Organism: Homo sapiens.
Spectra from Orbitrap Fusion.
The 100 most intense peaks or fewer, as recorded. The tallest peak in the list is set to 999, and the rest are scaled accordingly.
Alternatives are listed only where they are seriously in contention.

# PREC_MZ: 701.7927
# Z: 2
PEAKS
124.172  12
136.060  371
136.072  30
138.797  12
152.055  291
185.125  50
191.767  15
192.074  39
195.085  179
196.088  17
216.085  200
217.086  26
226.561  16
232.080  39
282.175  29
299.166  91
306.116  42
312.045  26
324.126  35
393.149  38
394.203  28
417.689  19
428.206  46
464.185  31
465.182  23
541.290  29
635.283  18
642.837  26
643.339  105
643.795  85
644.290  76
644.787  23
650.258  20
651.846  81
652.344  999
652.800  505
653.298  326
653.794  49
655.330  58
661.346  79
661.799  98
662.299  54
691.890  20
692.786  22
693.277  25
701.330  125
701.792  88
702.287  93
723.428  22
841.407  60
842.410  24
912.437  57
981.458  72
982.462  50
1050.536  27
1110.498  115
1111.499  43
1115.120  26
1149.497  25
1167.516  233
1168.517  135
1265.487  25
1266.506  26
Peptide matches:
#1 HGES[Phospho]AWNLENR[Label:13C(6)15N(4)]	0.99
Precursor error: +0.5 ppm; From protein: Phosphoglycerate mutase 1 (PGAM1, P18669); Protein positions: 11-21; Protein's organism: Homo sapiens; Neutral mass: 1401.571 Da
Peaks accounted for: 185.125 y1, 195.085 b2, 196.088 b2 iso1, 299.166 y2, 306.116 b3-18, 324.126 b3, 393.149 b4-98, 428.206 y3, 464.185 b5-98, 541.290 y4, 650.258 b6-98, 652.800 prec-98^2+, 653.298 prec-98^2+ iso1, 653.794 prec-98^2+ iso2, 655.330 y5, 701.792 prec^2+, 702.287 prec^2+ iso1, 841.407 y6, 842.410 y6 iso1, 912.437 y7, 981.458 y8-98, 982.462 y8-98 iso1, 1110.498 y9-98, 1111.499 y9-98 iso1, 1167.516 y10-98, 1168.517 y10-98 iso1